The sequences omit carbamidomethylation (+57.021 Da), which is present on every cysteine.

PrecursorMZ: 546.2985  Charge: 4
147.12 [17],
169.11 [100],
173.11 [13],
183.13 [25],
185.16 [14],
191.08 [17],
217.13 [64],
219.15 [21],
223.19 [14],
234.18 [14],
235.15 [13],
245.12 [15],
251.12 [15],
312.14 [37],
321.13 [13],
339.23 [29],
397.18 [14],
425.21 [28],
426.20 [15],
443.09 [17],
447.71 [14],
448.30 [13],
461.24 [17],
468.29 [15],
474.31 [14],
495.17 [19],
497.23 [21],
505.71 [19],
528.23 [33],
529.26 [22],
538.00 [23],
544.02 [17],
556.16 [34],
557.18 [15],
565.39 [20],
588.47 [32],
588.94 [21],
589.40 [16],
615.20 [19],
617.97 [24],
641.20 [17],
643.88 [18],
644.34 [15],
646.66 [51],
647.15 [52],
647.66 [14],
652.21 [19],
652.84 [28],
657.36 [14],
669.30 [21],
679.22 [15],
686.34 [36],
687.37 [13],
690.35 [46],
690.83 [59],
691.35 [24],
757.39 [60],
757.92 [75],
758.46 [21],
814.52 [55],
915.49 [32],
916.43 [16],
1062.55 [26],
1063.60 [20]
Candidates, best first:
- LMSSHLPIQIFTKAFFSSK (99%)
Modified residues: none; Calculated mass: 2181.1656 Da; Backbone bonds with an ion: 16 of 18; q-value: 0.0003
Peak annotations: {"147.12": "y1", "217.13": "a2", "234.18": "y2", "245.12": "b2", "321.13": "y3", "468.29": "y4", "528.23": "a5", "556.16": "b5", "557.18": "b5 isotope", "588.47": "y10++", "615.20": "y5", "617.97": "y16+++", "646.66": "y17+++", "652.84": "y11++", "669.30": "b6", "686.34": "y6", "687.37": "y6 isotope", "690.35": "y18+++", "757.92": "y13++", "814.52": "y7", "915.49": "y8", "916.43": "y8 isotope", "1062.55": "y9", "1063.60": "y9 isotope"}

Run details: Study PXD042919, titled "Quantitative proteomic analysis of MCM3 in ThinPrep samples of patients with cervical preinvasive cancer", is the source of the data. Species: Homo sapiens. Conditions of this sample: material: cervical cytology cells (ThinPrep liquid-based sample); method: Orbitrap Fusion Lumos, DDA. Enzymatic digestion was performed using trypsin. Low-resolution MS/MS; allow 0.5 m/z on fragment masses.